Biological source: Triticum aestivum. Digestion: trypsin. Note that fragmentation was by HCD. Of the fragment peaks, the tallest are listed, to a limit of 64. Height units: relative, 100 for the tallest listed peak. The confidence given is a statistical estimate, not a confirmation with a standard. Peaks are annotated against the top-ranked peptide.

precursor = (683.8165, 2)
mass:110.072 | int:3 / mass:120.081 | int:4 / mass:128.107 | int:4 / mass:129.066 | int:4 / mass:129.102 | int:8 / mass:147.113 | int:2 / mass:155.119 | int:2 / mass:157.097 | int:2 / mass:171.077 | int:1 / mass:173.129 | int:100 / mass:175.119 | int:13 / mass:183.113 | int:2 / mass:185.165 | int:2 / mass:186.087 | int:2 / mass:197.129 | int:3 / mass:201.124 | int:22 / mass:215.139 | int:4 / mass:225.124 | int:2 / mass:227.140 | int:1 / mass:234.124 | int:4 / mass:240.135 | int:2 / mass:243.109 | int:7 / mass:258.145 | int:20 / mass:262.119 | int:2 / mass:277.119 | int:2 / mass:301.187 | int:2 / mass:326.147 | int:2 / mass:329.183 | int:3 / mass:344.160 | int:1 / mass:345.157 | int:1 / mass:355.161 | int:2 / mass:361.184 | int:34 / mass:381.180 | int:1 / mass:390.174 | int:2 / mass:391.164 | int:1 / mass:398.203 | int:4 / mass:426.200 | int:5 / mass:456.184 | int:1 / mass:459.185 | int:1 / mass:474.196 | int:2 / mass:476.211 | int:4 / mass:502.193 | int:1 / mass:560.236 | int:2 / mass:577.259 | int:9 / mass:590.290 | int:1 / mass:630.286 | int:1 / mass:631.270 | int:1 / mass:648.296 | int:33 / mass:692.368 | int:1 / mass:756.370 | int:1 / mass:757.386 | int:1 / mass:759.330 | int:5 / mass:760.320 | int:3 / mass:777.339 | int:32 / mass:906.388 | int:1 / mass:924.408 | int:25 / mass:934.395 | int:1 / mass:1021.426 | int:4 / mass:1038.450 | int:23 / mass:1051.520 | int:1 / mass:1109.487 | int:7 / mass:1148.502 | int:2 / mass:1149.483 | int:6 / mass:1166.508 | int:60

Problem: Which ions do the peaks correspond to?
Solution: 120.081 (imm(F)); 129.066 (int. GA); 129.102 (int. VG-CO); 157.097 (int. VG); 173.129 (a(2)); 175.119 (y(1)); 183.113 (b(2)-H2O); 186.087 (int. AN); 201.124 (b(2)); 234.124 (int. NF-CO); 240.135 (b(3)-H2O); 243.109 (int. GAN); 258.145 (b(3)); 262.119 (int. NF); 277.119 (int. FE); 301.187 (a(4)); 329.183 (b(4)); 344.160 (y(3)-NH3); 361.184 (y(3)); 391.164 (int. NFE); 426.200 (b(5)-NH3); 459.185 (y(4)-NH3); 476.211 (y(4)); 560.236 (y(5)-NH3); 577.259 (y(5)); 590.290 (b(6)); 630.286 (y(6)-H2O); 631.270 (y(6)-NH3); 648.296 (y(6)); 759.330 (y(7)-H2O); 760.320 (y(7)-NH3); 777.339 (y(7)); 906.388 (y(8)-H2O); 924.408 (y(8)); 1021.426 (y(9)-NH3); 1038.450 (y(9)); 1109.487 (y(10)); 1148.502 (y(11)-H2O); 1149.483 (y(11)-NH3); 1166.508 (y(11))

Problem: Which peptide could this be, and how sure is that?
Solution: TVGANFEATDGER
P(correct): 0.99

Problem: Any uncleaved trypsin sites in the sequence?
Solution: Missed sites: 0.

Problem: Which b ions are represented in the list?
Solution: b2, b3, b4 and b6.